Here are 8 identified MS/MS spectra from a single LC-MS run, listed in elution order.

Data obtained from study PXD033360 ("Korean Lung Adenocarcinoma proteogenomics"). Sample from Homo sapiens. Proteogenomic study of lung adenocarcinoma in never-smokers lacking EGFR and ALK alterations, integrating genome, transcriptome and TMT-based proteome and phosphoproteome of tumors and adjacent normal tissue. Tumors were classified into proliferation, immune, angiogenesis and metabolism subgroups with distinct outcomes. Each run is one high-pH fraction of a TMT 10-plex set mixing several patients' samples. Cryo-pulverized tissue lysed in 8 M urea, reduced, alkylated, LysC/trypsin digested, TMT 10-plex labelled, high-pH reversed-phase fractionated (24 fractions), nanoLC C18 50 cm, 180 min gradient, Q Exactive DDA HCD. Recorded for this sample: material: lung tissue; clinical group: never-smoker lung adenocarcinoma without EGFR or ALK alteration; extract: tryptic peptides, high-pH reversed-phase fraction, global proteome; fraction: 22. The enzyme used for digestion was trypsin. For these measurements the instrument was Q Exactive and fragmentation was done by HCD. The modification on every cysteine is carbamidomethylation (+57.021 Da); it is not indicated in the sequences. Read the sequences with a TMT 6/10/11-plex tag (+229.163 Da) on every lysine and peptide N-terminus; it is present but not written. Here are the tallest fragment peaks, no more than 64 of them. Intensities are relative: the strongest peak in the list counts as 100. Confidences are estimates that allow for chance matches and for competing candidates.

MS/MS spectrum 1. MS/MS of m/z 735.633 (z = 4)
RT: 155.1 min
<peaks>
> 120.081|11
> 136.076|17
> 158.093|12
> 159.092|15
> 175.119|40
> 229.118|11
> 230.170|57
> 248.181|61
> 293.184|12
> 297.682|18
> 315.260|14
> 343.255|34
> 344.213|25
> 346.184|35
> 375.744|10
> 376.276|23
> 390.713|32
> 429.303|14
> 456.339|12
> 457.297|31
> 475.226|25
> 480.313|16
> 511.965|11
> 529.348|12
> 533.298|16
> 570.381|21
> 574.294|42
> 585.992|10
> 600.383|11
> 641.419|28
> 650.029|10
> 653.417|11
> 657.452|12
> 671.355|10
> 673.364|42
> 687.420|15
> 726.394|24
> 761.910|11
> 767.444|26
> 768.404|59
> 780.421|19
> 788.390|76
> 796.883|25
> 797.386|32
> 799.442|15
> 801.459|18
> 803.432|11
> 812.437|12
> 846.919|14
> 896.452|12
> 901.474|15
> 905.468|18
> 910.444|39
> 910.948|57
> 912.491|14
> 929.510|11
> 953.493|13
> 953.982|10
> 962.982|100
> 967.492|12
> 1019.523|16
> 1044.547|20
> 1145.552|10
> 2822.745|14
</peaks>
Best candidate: IHNADVTLRSDATADDLIDVVEGNR as its M+1 isotope [99%]
Formula: C120[13C]4H205N36[15N]O45; Backbone bonds with an ion: 16 of 24; Organism: Homo sapiens; Observed mass: 2938.503 Da (M+1 peak)
Peak annotations: y1 = 175.119; y3 = 346.184; y4 = 475.226; y5 = 574.294; y6 = 673.364; y7 = 788.390; y8 = 901.474; b1 = 343.255; b2 = 480.313; b3 2+ = 297.682; b5 = 780.421; b5 2+ = 390.713; b11 2+ = 726.394; b12 2+ = 761.910; b13 2+ = 812.437; b15 2+ = 905.468; b16 2+ = 962.982; b17 2+ = 1019.523; y1-NH3 = 158.093; b13-H2O 2+ = 803.432; b16-H2O 2+ = 953.982; a1 = 315.260; internal-DL = 229.118; tag ion = 230.170

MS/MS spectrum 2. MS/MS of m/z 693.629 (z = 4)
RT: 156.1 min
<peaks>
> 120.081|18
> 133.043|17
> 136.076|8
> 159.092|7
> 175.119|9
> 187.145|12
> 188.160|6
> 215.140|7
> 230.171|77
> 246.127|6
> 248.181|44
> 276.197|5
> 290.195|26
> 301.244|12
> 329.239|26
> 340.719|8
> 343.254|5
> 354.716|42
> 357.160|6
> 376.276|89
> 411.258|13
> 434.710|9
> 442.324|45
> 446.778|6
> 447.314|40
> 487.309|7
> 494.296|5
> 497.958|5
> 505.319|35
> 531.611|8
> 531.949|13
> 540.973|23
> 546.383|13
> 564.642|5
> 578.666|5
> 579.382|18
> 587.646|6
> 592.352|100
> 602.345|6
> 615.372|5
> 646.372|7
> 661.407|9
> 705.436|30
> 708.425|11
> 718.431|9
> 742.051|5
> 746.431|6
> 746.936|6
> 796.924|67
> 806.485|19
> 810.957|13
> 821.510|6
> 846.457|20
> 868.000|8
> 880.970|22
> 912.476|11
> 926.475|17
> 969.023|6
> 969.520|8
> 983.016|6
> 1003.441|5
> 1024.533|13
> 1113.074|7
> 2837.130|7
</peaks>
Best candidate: VIHELANERWDVCLTLSEK as its M+1 isotope [99%]
Formula: C117[13C]8H202N30[15N]2O36S; Backbone bonds with an ion: 15 of 18; Organism: Homo sapiens; Observed mass: 2770.487 Da (M+1 peak)
Peak annotations: y1 = 376.276; y2 = 505.319; y3 = 592.352; y4 = 705.436; y5 = 806.485; b1 = 329.239; b2 = 442.324; b3 = 579.382; b3 2+ = 290.195; b4 = 708.425; b4 2+ = 354.716; b5 = 821.510; b5 2+ = 411.258; b6 2+ = 446.778; b9 2+ = 646.372; b11 2+ = 796.924; b12 2+ = 846.457; b12 3+ = 564.642; b13 2+ = 926.475; b14 2+ = 983.016; y2-H2O = 487.309; b15-H2O 2+ = 1024.533; a1 = 301.244; internal-LT-CO = 187.145; internal-LT = 215.140; immonium C(cam) = 133.043; immonium W = 159.092; tag ion = 230.171

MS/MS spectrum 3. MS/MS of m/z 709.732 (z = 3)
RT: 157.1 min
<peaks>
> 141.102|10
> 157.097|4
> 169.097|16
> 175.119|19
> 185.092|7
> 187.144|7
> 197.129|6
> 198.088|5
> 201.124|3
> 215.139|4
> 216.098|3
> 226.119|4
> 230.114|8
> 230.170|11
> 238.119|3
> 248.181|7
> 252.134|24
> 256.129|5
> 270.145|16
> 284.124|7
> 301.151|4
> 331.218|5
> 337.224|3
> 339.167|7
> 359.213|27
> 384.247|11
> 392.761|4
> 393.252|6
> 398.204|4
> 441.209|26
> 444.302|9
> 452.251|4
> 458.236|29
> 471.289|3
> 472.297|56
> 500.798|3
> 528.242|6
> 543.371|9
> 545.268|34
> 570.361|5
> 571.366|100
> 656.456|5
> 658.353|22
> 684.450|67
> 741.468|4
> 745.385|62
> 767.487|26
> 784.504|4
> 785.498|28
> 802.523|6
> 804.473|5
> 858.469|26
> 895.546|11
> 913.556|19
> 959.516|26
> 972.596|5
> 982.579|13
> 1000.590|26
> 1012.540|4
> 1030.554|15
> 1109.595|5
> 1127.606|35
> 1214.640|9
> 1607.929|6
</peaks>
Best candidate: EIVLTQSPATLSLSPGER [99%]
Formula: C90[13C]4H160N23[15N]O31; Backbone bonds with an ion: 15 of 17; Observed mass: 2126.174 Da; Termini: one end was not made by the enzyme
Peak annotations: y1 = 175.119; y4 = 458.236; y5 = 545.268; y6 = 658.353; y7 = 745.385; y8 = 858.469; y9 = 959.516; y10 = 1030.554; y11 = 1127.606; y12 = 1214.640; b1 = 359.213; b2 = 472.297; b3 = 571.366; b4 = 684.450; b5 = 785.498; b6 = 913.556; b7 = 1000.590; y4-NH3 = 441.209; y5-NH3 = 528.242; y10-H2O = 1012.540; y11-H2O = 1109.595; b5-H2O = 767.487; b6-H2O = 895.546; b7-H2O = 982.579; a1 = 331.218; a2 = 444.302; a3 = 543.371; a4 = 656.456; a7 = 972.596; internal-PA-CO = 141.102; internal-SP-CO = 157.097; internal-PA = 169.097; internal-SP = 185.092; internal-LT-CO = 187.144; internal-LT-H2O = 197.129; internal-QS-H2O = 198.088; internal-LS = 201.124; internal-LT = 215.139; internal-QS = 216.098; internal-TQ = 230.114; internal-SPA-H2O = 238.119; internal-PAT-H2O = 252.134; internal-SPA = 256.129; internal-PAT = 270.145; internal-PGE = 284.124; tag ion = 230.170

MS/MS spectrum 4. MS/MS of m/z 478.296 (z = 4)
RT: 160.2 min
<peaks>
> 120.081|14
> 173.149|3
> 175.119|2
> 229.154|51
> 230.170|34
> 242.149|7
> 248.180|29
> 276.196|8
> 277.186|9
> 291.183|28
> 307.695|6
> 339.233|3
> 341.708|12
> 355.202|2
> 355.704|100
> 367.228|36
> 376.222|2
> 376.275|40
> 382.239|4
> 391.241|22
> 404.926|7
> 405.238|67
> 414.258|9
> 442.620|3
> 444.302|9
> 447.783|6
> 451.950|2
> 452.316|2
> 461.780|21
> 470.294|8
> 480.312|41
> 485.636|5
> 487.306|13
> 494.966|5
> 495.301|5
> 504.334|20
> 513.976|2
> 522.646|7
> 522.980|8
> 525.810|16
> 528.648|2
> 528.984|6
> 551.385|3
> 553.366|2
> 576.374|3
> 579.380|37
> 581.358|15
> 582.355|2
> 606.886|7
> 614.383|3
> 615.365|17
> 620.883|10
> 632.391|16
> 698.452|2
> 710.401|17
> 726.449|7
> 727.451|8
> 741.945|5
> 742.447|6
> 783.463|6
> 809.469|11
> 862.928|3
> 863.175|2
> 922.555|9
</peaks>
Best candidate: LTHEVLQLIQQK as its M+2 isotope [90%]
Formula: C81[13C]8H152N20[15N]2O23; Backbone bonds with an ion: 11 of 11; Organism: Homo sapiens; Observed mass: 1909.155 Da (M+2 peak)
Peak annotations: y1 = 376.275; y2 = 504.334; y3 = 632.391; y11 2+ = 783.463; y11 3+ = 522.646; b2 = 444.302; b3 = 581.358; b3 2+ = 291.183; b4 = 710.401; b4 2+ = 355.704; b5 = 809.469; b5 2+ = 405.238; b6 = 922.555; b6 2+ = 461.780; b7 2+ = 525.810; b8 2+ = 582.355; y2-NH3 = 487.306; y3-H2O = 614.383; y3-NH3 = 615.365; a3 = 553.366; internal-LQ = 242.149; tag ion = 230.170; y11 3+ isotope = 522.980

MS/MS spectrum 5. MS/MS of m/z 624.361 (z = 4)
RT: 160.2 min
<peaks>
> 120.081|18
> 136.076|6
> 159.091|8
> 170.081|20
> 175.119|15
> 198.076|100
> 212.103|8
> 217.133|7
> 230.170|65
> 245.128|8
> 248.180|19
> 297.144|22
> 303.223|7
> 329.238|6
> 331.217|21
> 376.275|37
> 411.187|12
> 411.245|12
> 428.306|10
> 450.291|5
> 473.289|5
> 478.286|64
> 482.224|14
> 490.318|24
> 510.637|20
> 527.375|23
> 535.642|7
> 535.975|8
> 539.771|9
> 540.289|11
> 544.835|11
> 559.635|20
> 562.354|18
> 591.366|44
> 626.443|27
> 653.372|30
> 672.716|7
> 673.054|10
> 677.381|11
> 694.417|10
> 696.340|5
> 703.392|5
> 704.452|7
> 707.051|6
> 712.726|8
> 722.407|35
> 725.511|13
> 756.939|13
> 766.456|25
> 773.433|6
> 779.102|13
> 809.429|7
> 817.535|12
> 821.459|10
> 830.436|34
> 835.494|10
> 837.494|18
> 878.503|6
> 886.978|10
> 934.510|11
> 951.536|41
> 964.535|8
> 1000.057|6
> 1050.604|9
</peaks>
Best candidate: TFPFLEGLRDRDLITNK as its M+1 isotope [99%]
Formula: C108[13C]8H187N27[15N]2O31; Backbone bonds with an ion: 11 of 16; Organism: Homo sapiens; Observed mass: 2493.415 Da (M+1 peak)
Peak annotations: y1 = 376.275; y2 = 490.318; y3 = 591.366; y4 = 704.452; y5 = 817.535; y7 2+ = 544.835; y11 3+ = 510.637; y15 3+ = 672.716; b1 = 331.217; b2 = 478.286; b4 = 722.407; b5 = 835.494; b6 = 964.535; b10 2+ = 703.392; b12 3+ = 559.635; y2-NH3 = 473.289; y11-NH3 2+ = 756.939; y12-NH3 2+ = 821.459; y14-NH3 2+ = 951.536; y15-NH3 2+ = 1000.057; b12-NH3 2+ = 830.436; b13-NH3 2+ = 886.978; a1 = 303.223; a2 = 450.291; internal-FP-CO = 217.133; internal-FP = 245.128; immonium F = 120.081; tag ion = 230.170; y15 3+ isotope = 673.054

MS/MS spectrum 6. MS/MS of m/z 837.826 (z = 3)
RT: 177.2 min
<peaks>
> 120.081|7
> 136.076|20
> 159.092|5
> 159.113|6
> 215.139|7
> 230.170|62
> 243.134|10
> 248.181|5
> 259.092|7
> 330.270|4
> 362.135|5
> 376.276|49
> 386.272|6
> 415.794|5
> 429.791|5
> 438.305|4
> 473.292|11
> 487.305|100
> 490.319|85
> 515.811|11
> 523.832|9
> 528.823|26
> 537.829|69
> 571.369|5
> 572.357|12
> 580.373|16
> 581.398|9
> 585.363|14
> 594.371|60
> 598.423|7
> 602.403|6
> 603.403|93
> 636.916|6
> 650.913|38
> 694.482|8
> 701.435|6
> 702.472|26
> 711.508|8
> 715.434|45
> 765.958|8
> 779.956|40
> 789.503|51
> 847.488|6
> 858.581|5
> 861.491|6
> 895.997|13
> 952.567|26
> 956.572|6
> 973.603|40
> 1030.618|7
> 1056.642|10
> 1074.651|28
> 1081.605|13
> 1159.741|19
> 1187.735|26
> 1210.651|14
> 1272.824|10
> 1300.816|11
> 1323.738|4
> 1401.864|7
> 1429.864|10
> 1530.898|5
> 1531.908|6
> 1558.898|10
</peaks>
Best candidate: RIVLFDTLLEEYSVLNK as its M+1 isotope [99%]
Formula: C111[13C]8H194N24[15N]2O32; Backbone bonds with an ion: 15 of 16; Organism: Homo sapiens; Observed mass: 2510.456 Da (M+1 peak)
Peak annotations: y1 = 376.276; y2 = 490.319; y3 = 603.403; y4 = 702.472; y5 = 789.503; y6 = 952.567; y7 = 1081.605; y8 = 1210.651; y9 = 1323.738; b1 = 386.272; b3 = 598.423; b4 = 711.508; b5 = 858.581; b5 2+ = 429.791; b6 = 973.603; b6 2+ = 487.305; b7 = 1074.651; b7 2+ = 537.829; b8 = 1187.735; b8 2+ = 594.371; b9 = 1300.816; b9 2+ = 650.913; b10 = 1429.864; b10 2+ = 715.434; b11 = 1558.898; b11 2+ = 779.956; b12 2+ = 861.491; y2-NH3 = 473.292; b3-NH3 = 581.398; b4-NH3 = 694.482; b6-NH3 = 956.572; b7-H2O = 1056.642; b7-H2O 2+ = 528.823; b8-H2O 2+ = 585.363; b13-H2O 2+ = 895.997; a8 = 1159.741; a9 = 1272.824; a10 = 1401.864; internal-TL = 215.139; internal-LE = 243.134; internal-EE = 259.092; immonium F = 120.081; immonium Y = 136.076; tag ion = 230.170

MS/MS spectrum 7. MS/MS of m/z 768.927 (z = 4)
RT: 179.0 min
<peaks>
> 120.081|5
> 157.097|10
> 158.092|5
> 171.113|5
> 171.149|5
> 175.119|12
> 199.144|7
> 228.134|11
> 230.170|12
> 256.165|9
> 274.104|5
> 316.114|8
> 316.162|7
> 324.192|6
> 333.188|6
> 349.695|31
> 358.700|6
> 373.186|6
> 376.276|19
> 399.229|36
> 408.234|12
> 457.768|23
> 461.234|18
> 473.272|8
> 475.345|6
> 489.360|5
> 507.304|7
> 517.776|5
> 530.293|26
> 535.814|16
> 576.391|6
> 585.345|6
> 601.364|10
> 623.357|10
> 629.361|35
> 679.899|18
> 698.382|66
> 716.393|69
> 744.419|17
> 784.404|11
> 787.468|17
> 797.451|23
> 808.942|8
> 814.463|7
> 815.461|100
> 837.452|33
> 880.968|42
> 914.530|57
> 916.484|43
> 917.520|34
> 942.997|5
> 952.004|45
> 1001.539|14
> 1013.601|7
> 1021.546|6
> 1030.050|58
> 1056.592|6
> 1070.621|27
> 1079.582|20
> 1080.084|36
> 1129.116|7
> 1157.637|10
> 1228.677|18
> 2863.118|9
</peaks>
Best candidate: GWGVSVVVGVAASGEEIATRPFQLVTGR as its M+1 isotope [99%]
Formula: C135[13C]4H224N37[15N]O40; Backbone bonds with an ion: 19 of 27; Organism: Homo sapiens; Observed mass: 3071.679 Da (M+1 peak)
Peak annotations: y1 = 175.119; y3 = 333.188; y8 = 917.520; y11 2+ = 623.357; y12 2+ = 679.899; y13 2+ = 744.419; y14 2+ = 808.942; y15 2+ = 837.452; y16 2+ = 880.968; y17 2+ = 916.484; y18 2+ = 952.004; y19 2+ = 1001.539; y20 2+ = 1030.050; y21 2+ = 1079.582; y22 2+ = 1129.116; b2 = 473.272; b3 = 530.293; b4 = 629.361; b5 = 716.393; b6 = 815.461; b7 = 914.530; b8 = 1013.601; b9 = 1070.621; y1-NH3 = 158.092; y3-NH3 = 316.162; y9-NH3 = 1056.592; y10-NH3 = 1157.637; y11-NH3 = 1228.677; y18-H2O 2+ = 942.997; y20-NH3 2+ = 1021.546; b5-H2O = 698.382; b6-H2O = 797.451; a4 = 601.364; a6 = 787.468; internal-GV = 157.097; internal-VA = 171.113; internal-VV-CO = 171.149; internal-VV = 199.144; internal-GVA = 228.134; internal-VVG = 256.165; internal-SGE = 274.104; internal-GEE = 316.114; internal-PFQ = 373.186; immonium F = 120.081; tag ion = 230.170; y21 2+ isotope = 1080.084

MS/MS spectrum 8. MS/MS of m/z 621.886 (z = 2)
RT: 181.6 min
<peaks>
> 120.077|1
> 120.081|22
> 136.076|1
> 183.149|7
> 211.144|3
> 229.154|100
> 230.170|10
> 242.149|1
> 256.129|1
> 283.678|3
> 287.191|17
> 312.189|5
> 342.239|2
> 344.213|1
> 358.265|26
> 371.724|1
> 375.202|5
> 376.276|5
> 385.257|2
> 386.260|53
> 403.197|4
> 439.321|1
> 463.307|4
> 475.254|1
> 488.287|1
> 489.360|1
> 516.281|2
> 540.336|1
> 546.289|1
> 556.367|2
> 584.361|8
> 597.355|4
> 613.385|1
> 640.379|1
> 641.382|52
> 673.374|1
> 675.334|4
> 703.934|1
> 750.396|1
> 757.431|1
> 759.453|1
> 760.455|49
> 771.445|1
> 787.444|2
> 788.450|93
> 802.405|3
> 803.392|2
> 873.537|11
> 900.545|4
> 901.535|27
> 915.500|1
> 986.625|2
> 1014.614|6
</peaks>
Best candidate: GVPTGFILPI [99%]
Formula: C58[13C]4H100N11[15N]O14; Backbone bonds with an ion: 8 of 9; Organism: Homo sapiens; Observed mass: 1241.757 Da; Termini: one end was not made by the enzyme
Peak annotations: y2 = 229.154; y3 = 342.239; y7 = 760.455; b1 = 287.191; b2 = 386.260; b4 = 584.361; b5 = 641.382; b6 = 788.450; b7 = 901.535; b8 = 1014.614; y2-H2O = 211.144; a2 = 358.265; a4 = 556.367; a5 = 613.385; a7 = 873.537; a8 = 986.625; internal-PTG = 256.129; internal-PTGF = 403.197; internal-PTGFI = 516.281; immonium F = 120.081; tag ion = 230.170